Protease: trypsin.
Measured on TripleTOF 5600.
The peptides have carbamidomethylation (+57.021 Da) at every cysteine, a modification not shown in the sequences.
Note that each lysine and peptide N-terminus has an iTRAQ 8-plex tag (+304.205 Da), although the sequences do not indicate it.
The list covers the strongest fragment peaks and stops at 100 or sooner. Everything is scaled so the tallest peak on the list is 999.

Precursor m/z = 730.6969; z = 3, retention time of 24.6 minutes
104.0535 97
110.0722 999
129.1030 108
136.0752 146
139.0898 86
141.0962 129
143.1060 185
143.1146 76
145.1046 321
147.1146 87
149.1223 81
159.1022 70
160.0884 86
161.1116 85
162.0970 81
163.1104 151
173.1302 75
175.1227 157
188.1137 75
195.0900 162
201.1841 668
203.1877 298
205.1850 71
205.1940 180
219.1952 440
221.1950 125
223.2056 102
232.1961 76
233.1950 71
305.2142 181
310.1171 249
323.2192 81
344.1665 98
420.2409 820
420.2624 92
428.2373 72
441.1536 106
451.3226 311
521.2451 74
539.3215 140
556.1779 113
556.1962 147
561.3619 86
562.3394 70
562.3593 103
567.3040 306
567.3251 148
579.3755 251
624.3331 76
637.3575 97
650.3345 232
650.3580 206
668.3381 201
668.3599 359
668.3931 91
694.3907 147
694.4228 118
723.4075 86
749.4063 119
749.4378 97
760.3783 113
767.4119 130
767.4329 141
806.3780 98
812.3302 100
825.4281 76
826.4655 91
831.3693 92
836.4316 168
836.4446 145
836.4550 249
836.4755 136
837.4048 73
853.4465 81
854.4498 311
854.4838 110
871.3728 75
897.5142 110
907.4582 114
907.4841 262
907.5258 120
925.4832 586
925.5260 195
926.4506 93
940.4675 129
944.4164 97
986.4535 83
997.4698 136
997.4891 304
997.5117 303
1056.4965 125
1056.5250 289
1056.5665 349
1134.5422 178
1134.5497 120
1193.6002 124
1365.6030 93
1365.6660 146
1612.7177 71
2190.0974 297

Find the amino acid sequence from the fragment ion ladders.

The precursor sits at m/z 730.6969 with charge 3+, so the neutral mass is 2189.069 Da.

The y ladder begins at 19.018 (water plus a proton) and is read from the C-terminus:
y1 451.3226: +432.3048 = K(+304.21)
y2 579.3755: +128.0529 = Q
y3 694.3907: +115.0152 = D
y4 825.4281: +131.0374 = M
y5 940.4675: +115.0394 = D
y6 997.4891: +57.0216 = G
y7 1134.5497: +137.0606 = H
The whole peptide (MH+) lies 1055.53 above the last y ion, matching a gap of unknown composition

b series (read from the N-terminus; start 1.007, a proton):
b1 420.2409: +419.2336 = D with the terminal +304.21
b2 567.3040: +147.0631 = F
b3 668.3599: +101.0559 = T
b4 767.4329: +99.0730 = V
b5 854.4498: +87.0169 = S
b6 925.4832: +71.0334 = A
b7 1056.5250: +131.0418 = M
b8 1193.6002: +137.0752 = H
b10 1365.6660: +172.0658 = a gap (could be A + T, or D + G, in either order)

The spectrum matches DFTVSAMHGDMDQK, whose calculated mass is 2189.071 Da.

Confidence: confident, 99%
Fragment matches:
| m/z | ion |
|---|---|
| 104.05 | imm(M) |
| 110.07 | imm(H) |
| 305.21 | cleaved tag |
| 420.24 | b1 |
| 441.15 | int. MHGD |
| 451.32 | y1 |
| 539.32 | a2 |
| 561.36 | y2-H2O |
| 562.36 | y2-NH3 |
| 567.30 | b2 |
| 579.38 | y2 |
| 650.33 | b3-H2O |
| 668.36 | b3 |
| 694.39 | y3 |
| 749.41 | b4-H2O |
| 767.43 | b4 |
| 825.43 | y4 |
| 836.44 | b5-H2O |
| 854.45 | b5 |
| 907.48 | b6-H2O |
| 925.48 | b6 |
| 940.47 | y5 |
| 997.49 | y6 |
| 1056.53 | b7 |
| 1134.55 | y7 |
| 1193.60 | b8 |
| 1365.67 | b10 |